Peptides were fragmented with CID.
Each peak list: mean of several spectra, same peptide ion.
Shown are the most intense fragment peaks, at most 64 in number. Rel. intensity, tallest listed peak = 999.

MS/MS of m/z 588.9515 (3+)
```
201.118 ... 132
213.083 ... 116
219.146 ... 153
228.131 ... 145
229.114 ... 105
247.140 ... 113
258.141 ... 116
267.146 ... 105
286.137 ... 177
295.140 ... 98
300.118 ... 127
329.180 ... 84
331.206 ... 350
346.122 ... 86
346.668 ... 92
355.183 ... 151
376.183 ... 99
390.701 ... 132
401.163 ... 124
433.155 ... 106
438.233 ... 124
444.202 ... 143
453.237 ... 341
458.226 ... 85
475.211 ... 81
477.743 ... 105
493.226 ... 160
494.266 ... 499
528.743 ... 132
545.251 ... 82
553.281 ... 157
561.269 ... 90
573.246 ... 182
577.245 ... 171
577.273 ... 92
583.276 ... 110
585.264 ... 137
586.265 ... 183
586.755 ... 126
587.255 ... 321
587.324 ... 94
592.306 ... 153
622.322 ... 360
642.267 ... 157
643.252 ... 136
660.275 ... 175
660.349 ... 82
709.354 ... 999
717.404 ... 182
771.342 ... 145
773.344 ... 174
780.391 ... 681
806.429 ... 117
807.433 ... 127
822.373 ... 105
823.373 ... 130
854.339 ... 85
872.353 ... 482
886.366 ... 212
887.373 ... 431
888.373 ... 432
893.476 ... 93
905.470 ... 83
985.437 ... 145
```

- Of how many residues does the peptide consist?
  Residue count: 16.

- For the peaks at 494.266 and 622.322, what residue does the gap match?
  gap=128.056; residue=glutamine (Q); residue mass=128.059

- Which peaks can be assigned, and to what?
  y3+ at 331.21; y4+ at 494.27; y5+ at 622.32; y6+ at 709.35; y6++ at 355.18; y7+ at 780.39; y7++ at 390.70; y8+ at 893.48; y10++ at 553.28; b2+ at 228.13; b3+ at 329.18; b4+ at 444.20; b5+ at 573.25; b6+ at 660.28; b8+ at 872.35; b9+ at 985.44; y6-NH3++ at 346.67; y8-H2O++ at 438.23; b6-H2O+ at 642.27; b6-NH3+ at 643.25; b8-H2O+ at 854.34; a5+ at 545.25; prec-NH3+++ at 583.28; internal DI-CO at 201.12; internal PD at 213.08; internal DI at 229.11; internal SPD at 300.12; internal TDE at 346.12; internal TDES at 433.16

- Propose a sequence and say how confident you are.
  - LNTDESPDIASQYGVR	0.99

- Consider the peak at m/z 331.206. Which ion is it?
  The peak at m/z 331.206 is the ion y3+, which here means the last 3 residues (GVR), charge 1+.